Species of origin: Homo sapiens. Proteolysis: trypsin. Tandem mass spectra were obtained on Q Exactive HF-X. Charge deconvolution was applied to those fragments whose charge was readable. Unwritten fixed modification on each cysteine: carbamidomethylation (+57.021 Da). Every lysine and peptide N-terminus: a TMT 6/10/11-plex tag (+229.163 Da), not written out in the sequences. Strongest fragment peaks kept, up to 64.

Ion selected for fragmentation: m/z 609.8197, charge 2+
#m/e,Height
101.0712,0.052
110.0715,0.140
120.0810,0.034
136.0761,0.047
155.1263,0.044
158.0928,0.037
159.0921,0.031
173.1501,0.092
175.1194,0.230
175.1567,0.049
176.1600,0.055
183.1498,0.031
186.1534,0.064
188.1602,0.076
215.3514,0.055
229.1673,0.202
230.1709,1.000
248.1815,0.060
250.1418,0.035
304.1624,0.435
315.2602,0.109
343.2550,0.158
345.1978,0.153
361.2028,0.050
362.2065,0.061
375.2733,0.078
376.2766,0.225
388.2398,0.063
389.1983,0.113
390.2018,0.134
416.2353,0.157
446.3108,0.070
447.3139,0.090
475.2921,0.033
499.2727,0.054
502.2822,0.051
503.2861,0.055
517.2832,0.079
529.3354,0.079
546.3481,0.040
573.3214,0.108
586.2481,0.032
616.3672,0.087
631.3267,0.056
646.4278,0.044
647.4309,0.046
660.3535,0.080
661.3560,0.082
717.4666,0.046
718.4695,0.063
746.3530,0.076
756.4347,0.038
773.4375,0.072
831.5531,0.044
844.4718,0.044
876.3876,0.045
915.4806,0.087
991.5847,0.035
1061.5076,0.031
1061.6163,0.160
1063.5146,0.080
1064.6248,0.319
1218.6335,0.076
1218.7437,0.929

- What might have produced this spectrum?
  LWSPSDER (95%)

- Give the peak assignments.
  175.1194 y1+
304.1624 y2+
876.3876 y7+
343.2550 b1+
529.3354 b2+
616.3672 b3+
915.4806 b6+
158.0928 y1-NH3+
586.2481 y5-NH3+
315.2602 a1+
1218.6335 p+
159.0921 immonium W
230.1709 cleaved tag

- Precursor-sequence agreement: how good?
  +0.4 ppm, based on a calculated m/z of 609.8194.

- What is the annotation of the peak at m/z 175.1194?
  m/z 175.1194 corresponds to y1+, i.e. the last residue (R), charge 1+.

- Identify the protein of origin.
  Sortilin-related receptor (SORL1, Q92673), residues 632 to 639.

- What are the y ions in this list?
  y1, y2 and y7.